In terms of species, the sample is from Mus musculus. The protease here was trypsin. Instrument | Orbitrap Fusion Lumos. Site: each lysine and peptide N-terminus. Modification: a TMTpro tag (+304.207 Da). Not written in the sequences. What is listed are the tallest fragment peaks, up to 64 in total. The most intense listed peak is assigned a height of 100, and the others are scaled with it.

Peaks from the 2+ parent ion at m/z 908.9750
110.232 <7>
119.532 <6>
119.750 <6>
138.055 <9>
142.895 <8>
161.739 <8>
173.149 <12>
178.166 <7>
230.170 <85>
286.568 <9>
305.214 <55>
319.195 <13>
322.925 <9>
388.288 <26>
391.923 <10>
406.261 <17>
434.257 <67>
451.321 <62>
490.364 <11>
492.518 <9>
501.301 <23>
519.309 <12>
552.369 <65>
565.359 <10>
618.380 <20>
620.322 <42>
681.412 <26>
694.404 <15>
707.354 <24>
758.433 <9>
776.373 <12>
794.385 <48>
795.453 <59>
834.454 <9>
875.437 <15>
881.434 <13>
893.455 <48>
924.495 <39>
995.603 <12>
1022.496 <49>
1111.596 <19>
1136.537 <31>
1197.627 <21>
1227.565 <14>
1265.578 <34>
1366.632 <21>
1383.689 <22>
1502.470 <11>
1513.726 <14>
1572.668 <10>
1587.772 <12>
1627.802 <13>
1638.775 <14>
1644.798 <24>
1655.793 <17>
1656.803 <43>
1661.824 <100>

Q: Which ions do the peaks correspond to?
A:
451.321  y_1
552.369  y_2
681.412  y_3
795.453  y_4
924.495  y_5
1197.627  y_8
1383.689  y_10
434.257  b_1
620.322  b_3
707.354  b_4
794.385  b_5
893.455  b_6
1022.496  b_7
1136.537  b_8
1265.578  b_9
1366.632  b_10
776.373  b_5-18
875.437  b_6-18
406.261  a_1
305.214  tag ion

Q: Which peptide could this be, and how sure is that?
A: EGESSVENETK
Match confidence: 0.99

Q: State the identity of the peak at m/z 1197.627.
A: The peak at m/z 1197.627 is y_8: the last 8 residues (SSVENETK), charge 1+.

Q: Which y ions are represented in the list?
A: y1, y2, y3, y4, y5, y8 and y10.

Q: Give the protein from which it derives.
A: Caveolae-associated protein 2 (Cavin2, Q63918), residues 304 to 314.

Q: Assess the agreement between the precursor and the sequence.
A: The calculated m/z is 908.9746, so the error is +0.4 ppm.